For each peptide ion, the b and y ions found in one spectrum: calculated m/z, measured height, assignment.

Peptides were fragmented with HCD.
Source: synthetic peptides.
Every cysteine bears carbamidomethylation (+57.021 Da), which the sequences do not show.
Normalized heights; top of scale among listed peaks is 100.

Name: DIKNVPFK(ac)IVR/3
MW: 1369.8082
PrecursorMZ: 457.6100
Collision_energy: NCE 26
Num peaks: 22
175.119 17 y1
194.139 4 y3++
229.118 11 b2
274.187 30 y2
279.192 14 y4++
334.192 12 b6++
352.726 3 y5++
357.213 8 b3
387.271 96 y3
401.253 99 y6++
471.256 24 b4
492.779 6 b8++
557.377 99 y4
570.325 100 b5
571.856 46 y9++
667.377 4 b6
704.445 63 y5
801.498 43 y6
814.446 8 b7
900.567 3 y7
984.551 4 b8
1014.609 4 y8

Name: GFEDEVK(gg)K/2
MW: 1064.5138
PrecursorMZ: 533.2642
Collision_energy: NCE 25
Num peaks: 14
147.113 19 y1
205.097 79 b2
334.140 17 b3
389.251 27 y2
431.219 31 y6++
449.167 10 b4
488.319 29 y3
504.753 49 y7++
578.209 8 b5
617.362 26 y4
677.278 6 b6
732.389 87 y5
861.431 100 y6
919.416 12 b7

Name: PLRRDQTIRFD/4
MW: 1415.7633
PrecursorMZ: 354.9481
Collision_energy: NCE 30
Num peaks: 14
134.045 10 y1
213.463 36 b5+++
256.149 6 b6+++
281.113 8 y2
319.690 100 b5++
379.560 33 b9+++
383.720 31 b6++
434.243 26 b7++
437.214 94 y3
440.577 77 y10+++
490.785 9 b8++
550.298 32 y4
651.346 7 y5
779.405 9 y6

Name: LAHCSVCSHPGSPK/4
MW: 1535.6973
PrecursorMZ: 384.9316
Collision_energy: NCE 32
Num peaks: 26
147.113 17 y1
161.597 2 b3++
185.128 1 b2
241.613 2 b4++
243.140 20 y5++
244.166 55 y2
311.669 10 y6++
322.187 11 b3
331.198 13 y3
355.185 2 y7++
388.219 12 y4
435.200 18 y8++
451.533 19 y12+++
464.205 2 b13+++
475.212 7 y13+++
482.218 4 b4
484.735 5 y9++
485.272 100 y5
528.251 6 y10++
569.250 8 b5
608.266 9 y11++
622.331 7 y6
668.318 2 b6
709.363 13 y7
869.393 18 y8
968.462 6 y9

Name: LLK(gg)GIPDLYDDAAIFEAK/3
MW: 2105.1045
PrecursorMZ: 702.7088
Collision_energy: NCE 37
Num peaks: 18
147.113 25 y1
218.150 56 y2
227.175 17 b2
347.193 27 y3
469.313 39 b3
494.261 100 y4
526.335 34 b4
607.345 47 y5
639.419 93 b5
678.382 45 y6
749.419 32 y7
851.499 41 b7
864.446 40 y8
964.583 35 b8
979.473 63 y9
1142.536 23 y10
1255.620 4 y11
1467.700 3 y13